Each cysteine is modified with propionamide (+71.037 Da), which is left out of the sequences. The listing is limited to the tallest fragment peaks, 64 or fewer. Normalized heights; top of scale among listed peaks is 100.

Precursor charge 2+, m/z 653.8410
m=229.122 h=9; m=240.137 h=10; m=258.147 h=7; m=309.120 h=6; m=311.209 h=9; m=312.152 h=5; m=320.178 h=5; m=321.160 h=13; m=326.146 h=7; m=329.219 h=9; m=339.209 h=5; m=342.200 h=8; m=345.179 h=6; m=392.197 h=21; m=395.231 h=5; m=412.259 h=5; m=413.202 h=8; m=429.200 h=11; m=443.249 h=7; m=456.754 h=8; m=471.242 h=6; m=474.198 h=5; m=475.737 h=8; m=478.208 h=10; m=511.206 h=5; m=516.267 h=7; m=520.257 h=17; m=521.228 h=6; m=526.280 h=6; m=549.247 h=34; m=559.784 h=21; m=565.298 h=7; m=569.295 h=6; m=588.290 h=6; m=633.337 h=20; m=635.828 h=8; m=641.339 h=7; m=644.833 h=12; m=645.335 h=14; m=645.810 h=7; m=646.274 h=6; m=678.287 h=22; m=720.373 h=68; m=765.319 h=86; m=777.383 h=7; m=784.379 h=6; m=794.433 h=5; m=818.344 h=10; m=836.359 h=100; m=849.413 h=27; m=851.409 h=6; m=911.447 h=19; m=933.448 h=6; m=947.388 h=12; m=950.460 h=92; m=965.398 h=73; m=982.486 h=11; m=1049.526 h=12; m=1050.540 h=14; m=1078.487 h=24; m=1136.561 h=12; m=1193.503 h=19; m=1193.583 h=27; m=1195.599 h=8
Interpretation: IGSVTESIQACK
Estimated confidence: 0.50
Competing matches: IGSVTESLQACK, probability 0.50
The sequence fits with Ile and with Leu.
Marked peaks (first sequence):
m/z 321.160: y2
m/z 392.197: y3
m/z 520.257: y4
m/z 633.337: y5
m/z 720.373: y6
m/z 849.413: y7
m/z 950.460: y8
m/z 475.737: y8(2+)
m/z 1049.526: y9
m/z 1136.561: y10
m/z 1193.583: y11
m/z 258.147: b3
m/z 933.448: y8-NH3
m/z 516.267: y9-H2O(2+)
m/z 559.784: y10-H2O(2+)
m/z 588.290: y11-H2O(2+)
m/z 240.137: b3-H2O
m/z 339.209: b4-H2O
m/z 569.295: b6-H2O
m/z 644.833: p-H2O(2+)
m/z 345.179: int. GSVT
m/z 645.335: p-H2O(2+) 13C

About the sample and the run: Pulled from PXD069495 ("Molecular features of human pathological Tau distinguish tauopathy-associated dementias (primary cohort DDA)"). The sample originates from Homo sapiens. Digestion: trypsin. The mass spectrometer was timsTOF Pro.